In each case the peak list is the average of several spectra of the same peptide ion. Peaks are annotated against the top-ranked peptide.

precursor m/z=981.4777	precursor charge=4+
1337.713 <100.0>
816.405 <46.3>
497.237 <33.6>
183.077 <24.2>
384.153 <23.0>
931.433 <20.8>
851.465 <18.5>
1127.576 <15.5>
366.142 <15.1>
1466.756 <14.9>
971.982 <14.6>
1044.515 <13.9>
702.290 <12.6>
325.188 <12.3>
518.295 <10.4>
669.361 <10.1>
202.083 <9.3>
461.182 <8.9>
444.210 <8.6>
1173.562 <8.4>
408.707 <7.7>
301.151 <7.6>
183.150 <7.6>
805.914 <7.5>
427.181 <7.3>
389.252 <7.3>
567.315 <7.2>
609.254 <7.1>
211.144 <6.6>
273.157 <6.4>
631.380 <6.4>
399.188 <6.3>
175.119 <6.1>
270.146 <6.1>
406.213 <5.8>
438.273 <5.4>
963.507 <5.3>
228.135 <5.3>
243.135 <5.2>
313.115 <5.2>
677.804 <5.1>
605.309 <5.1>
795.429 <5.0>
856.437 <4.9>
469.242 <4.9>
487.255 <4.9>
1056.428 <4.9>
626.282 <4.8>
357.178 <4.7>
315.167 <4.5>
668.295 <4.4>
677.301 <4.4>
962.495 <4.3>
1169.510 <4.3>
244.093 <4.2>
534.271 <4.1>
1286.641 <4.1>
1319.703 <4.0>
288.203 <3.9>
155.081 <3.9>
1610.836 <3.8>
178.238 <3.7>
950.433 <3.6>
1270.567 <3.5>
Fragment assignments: y1 (175.119); y2 (288.203); y3 (389.252); y4 (518.295); y5 (631.380); y7 (851.465); int(SNL) (315.167); int(NLE) (357.178); int(ESNL) (444.210); int(EPLF) (487.255)
Proposed peptides:
#1 LLETKWQFYQNQRC(cam)C(cam)ESNLEPLFSGYIETLR: 90%
Molecular formula: C175H264N46O53S2; Calculated mass: 3921.8818 Da; Explained intensity: 11%; From protein: Keratin, type II cuticular Hb5 (KRT85, P78386); Taxon: Homo sapiens

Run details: Sample from Homo sapiens. Fragmentation technique: HCD.